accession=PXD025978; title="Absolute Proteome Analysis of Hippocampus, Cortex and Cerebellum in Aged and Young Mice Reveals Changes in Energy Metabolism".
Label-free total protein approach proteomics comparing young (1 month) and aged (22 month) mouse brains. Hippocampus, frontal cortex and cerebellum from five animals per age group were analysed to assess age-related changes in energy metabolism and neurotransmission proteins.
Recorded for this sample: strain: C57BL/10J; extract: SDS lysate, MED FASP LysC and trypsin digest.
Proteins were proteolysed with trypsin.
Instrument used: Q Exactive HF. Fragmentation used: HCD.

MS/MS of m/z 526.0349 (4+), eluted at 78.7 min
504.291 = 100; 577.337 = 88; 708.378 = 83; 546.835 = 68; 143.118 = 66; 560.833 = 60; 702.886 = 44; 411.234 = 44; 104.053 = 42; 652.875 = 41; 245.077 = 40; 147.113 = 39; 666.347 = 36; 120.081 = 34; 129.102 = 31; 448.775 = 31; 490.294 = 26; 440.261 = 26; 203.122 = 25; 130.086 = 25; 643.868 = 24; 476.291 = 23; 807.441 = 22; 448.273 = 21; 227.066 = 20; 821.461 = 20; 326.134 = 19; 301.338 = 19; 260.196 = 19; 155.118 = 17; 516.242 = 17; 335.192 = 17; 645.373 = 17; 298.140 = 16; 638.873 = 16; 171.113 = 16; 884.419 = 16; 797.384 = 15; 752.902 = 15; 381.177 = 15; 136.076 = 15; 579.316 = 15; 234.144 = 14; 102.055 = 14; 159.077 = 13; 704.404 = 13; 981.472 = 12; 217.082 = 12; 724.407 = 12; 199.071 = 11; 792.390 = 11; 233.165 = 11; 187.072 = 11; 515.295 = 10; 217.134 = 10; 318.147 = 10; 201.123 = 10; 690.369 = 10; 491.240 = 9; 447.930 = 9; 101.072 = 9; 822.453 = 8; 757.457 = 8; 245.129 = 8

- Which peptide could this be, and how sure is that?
  RPLGGRELQLPSMSMLTSK
Estimated probability: 99%

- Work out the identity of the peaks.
  101.072 imm(Q), 102.055 imm(E), 104.053 imm(M), 129.102 y1-H2O, 130.086 y1-NH3, 147.113 y1, 234.144 y2, 335.192 y3, 440.261 b8++, 448.273 y4, 491.240 y9++, 504.291 b9++, 560.833 b10++, 579.316 y5, 643.868 b12-H2O++, 652.875 b12++, 666.347 y6, 752.902 b14-H2O++, 797.384 y7, 884.419 y8, 981.472 y9
Another precursor seems to contribute: EDVMTCLIK [z=2] - 245.077 b2, 260.196 y2, 476.291 y4, 577.337 y5, 708.378 y6, 807.441 y7